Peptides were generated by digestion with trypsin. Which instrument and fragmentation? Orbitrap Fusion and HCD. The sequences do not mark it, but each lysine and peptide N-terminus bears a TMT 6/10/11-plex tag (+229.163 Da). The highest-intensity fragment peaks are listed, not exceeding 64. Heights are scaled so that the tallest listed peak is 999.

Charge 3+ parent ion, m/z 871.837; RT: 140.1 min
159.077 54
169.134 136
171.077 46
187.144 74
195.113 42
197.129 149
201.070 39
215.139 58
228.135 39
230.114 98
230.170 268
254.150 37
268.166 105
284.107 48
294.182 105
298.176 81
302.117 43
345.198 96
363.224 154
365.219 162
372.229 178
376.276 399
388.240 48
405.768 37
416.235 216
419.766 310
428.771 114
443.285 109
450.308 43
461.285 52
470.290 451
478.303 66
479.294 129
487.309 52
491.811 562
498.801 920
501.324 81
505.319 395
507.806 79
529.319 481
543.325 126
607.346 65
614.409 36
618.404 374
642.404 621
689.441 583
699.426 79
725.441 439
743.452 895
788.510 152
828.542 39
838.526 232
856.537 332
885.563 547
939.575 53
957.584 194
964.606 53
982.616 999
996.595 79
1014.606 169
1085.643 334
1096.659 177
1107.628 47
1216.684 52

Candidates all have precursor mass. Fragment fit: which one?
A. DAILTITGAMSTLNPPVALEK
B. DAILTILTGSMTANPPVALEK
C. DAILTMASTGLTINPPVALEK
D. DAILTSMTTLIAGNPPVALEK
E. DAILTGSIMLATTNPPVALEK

A

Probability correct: 0.99
Assignments: y7 = 982.616, b5 = 743.452, b4 = 642.404, y4 = 689.441, y7++ = 491.811, y6 = 885.563, b3 = 529.319, b5-H2O = 725.441, y1 = 376.276, y2 = 505.319, y3 = 618.404, b9 = 1085.643, b6 = 856.537, intact tag = 230.170, b6-H2O = 838.526, b2 = 416.235, b7 = 957.584, y8 = 1096.659, b8 = 1014.606, int(PPVA) = 365.219, y5 = 788.510, int(PV) = 197.129, int(PV-CO) = 169.134, y6++ = 443.285, int(PVA) = 268.166, int(PPV) = 294.182, int(TGA) = 230.114, b1 = 345.198, a3 = 501.324, b8-H2O = 996.595, int(LT-CO) = 187.144, int(PPVAL) = 478.303, int(PPVALE) = 607.346, int(LT) = 215.139, int(TG) = 159.077, b7-H2O = 939.575, y7-H2O = 964.606, y2-H2O = 487.309, b10 = 1216.684, a2 = 388.240, int(PP) = 195.113, a6 = 828.542, int(LN) = 228.135, a4 = 614.409